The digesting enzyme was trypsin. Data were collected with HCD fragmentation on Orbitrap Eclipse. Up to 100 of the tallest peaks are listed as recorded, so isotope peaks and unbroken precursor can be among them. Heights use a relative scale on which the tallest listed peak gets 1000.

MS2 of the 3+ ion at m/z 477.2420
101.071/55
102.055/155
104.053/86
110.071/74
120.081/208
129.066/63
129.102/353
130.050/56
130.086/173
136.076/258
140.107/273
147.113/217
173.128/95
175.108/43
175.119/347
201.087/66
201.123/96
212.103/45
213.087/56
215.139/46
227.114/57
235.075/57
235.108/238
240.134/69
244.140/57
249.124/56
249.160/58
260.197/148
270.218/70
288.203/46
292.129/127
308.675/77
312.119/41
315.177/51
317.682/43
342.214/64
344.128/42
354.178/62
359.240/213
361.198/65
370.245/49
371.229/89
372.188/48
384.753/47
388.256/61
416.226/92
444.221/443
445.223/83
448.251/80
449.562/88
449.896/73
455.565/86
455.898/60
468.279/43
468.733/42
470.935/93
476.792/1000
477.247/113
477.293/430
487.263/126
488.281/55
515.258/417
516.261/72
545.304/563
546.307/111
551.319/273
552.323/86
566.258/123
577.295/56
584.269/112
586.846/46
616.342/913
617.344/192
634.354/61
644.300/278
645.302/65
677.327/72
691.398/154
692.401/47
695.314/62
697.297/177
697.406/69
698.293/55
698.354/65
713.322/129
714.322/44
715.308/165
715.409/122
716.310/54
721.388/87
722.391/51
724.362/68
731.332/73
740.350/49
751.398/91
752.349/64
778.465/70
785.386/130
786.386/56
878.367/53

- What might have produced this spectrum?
  EKNPDMVAGEK[Propionyl]R
Chance of being right: 0.90

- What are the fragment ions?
  102.055: a1
104.053: M immonium
175.119: y1
240.134: b2-H2O
308.675: y5^2
342.214: y2-NH3
344.128: PDM internal
354.178: b3-H2O
359.240: y2
372.188: b3
488.281: y3
545.304: y4
546.307: y4+i
566.258: b5-H2O
584.269: b5
616.342: y5
617.344: y5+i
697.297: b6-H2O
697.406: y6-H2O
715.308: b6
715.409: y6
716.310: b6+i